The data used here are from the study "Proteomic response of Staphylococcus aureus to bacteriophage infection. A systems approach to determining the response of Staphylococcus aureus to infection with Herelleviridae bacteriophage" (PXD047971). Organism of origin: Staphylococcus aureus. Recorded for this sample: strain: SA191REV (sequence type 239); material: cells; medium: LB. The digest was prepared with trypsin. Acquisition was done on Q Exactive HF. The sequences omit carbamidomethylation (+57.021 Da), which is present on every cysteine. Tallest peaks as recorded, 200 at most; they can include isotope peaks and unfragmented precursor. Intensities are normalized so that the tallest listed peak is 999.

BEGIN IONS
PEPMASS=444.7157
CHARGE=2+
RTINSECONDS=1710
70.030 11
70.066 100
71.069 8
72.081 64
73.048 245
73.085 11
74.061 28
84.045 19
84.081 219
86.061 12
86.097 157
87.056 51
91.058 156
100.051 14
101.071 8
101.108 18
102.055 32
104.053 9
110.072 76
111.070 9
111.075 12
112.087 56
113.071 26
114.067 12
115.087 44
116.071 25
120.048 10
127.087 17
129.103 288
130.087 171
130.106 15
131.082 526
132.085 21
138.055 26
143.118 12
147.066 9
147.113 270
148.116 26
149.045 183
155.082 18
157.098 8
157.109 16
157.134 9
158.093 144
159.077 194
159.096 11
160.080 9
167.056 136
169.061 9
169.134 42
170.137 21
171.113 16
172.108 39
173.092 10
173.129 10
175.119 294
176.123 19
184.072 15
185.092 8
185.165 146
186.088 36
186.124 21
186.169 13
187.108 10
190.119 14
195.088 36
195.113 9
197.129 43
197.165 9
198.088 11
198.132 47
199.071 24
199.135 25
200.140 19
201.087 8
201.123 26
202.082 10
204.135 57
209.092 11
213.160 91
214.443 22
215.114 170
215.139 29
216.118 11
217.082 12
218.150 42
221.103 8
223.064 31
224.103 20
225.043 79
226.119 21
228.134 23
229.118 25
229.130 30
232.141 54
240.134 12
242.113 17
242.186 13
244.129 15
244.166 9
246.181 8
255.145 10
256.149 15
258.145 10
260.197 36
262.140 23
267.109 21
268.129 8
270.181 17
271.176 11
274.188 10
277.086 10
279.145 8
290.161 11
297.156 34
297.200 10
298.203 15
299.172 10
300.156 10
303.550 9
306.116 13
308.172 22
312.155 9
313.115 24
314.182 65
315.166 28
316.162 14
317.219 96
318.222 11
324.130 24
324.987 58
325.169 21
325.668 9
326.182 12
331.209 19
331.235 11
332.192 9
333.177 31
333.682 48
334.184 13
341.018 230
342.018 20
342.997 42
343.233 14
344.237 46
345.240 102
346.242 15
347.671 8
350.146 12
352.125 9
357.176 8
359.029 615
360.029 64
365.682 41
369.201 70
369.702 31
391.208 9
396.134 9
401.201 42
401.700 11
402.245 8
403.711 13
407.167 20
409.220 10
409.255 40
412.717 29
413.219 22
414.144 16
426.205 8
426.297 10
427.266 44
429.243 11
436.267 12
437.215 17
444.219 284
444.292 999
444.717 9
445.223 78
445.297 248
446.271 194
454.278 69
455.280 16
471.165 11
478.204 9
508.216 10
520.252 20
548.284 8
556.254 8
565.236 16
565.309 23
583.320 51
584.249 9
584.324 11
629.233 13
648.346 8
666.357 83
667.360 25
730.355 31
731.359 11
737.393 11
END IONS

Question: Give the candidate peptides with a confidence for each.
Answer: SAM[Oxidation]EHGLK [high]

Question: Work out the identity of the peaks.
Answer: 131.082 = a2, 129.103 = y1-H2O, 147.113 = y1, 84.081 = immonium K-NH3, 159.077 = b2, 130.087 = y1-NH3, 86.097 = immonium L/I, 317.219 = y3, 666.357 = y6-CH4SO, 110.072 = immonium H, 369.201 = y7-CH4SO 2+, 454.278 = y4, 583.320 = y5, 333.682 = y6-CH4SO 2+, 401.201 = y7 2+, 365.682 = y6 2+, 260.197 = y2, 102.055 = immonium E, 730.355 = y6, 369.702 = y7-CH4SO 2+ M+1, 412.717 = precursor-CH4SO 2+, 148.116 = y1 M+1, 667.360 = y6-CH4SO M+1, 324.130 = int. EHG, 565.309 = y5-H2O, 413.219 = precursor-CH4SO 2+ M+1, 308.172 = int. HGL, 132.085 = a2 M+1, 84.045 = immonium E-H2O, 101.108 = immonium K, 242.113 = b3-CH4SO, 437.215 = int. EHGL, 414.144 = int. M[Oxidation]EH, 565.236 = b6-CH4SO, 455.280 = y4 M+1, 130.106 = y1-H2O M+1, 242.186 = y2-H2O, 334.184 = y6-CH4SO 2+ M+1, 306.116 = b3, 629.233 = b6, 111.075 = immonium H M+1, 436.267 = y4-H2O, 731.359 = y6 M+1, 471.165 = int. M[Oxidation]EHG, 737.393 = y7-CH4SO, 584.324 = y5 M+1, 401.700 = y7 2+ M+1, 318.222 = y3 M+1, 508.216 = b5-CH4SO, 396.134 = int. M[Oxidation]EH-H2O, 160.080 = b2 M+1, 104.053 = immonium M, 444.717 = precursor 2+

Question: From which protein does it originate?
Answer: Small ribosomal subunit protein uS11 (rpsK, P66356), residues 73 to 80.

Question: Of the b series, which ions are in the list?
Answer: b2, b3 and b6.